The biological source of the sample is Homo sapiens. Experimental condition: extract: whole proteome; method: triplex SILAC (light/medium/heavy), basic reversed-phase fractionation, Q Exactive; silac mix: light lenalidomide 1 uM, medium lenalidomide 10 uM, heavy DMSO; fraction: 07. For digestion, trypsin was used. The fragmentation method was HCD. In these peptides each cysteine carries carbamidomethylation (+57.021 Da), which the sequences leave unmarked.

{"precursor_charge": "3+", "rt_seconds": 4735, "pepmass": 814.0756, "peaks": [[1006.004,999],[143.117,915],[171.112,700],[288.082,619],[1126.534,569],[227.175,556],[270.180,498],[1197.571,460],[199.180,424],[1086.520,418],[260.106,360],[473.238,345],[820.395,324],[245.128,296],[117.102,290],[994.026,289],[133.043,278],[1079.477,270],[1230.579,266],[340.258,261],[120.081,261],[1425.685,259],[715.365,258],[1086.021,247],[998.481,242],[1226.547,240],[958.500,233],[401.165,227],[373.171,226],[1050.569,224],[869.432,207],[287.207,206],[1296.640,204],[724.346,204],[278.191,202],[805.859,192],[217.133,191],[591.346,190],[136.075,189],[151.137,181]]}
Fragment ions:
m/z 1006.004: y18^2
m/z 143.117: a2
m/z 171.112: b2
m/z 1126.534: y10
m/z 270.180: b3
m/z 1197.571: y11
m/z 1086.520: y19^2+i
m/z 260.106: int. VC
m/z 473.238: int. PFVE
m/z 245.128: int. PF
m/z 133.043: immonium C(cam)
m/z 120.081: immonium F
m/z 1425.685: y13
m/z 715.365: int. PFVEIE
m/z 1086.021: y19^2
m/z 998.481: y8
m/z 869.432: y7
m/z 1296.640: y12
m/z 724.346: y19^3
m/z 217.133: int. PF-CO
m/z 591.346: y5
m/z 136.075: immonium Y
Peptide: GIVCPFVEIEVAGAEYDSTKQK (confidence 90%)
Modified residues: only the fixed ones
Calculated mass: 2439.1992 Da
Precursor error: +2.4 ppm
Cleavages seen: 10 of 21
Taxon: Homo sapiens
Residues whose order the peaks leave open: G1-I2, P5-I9, G13-A14, Y16-D17, S18-K22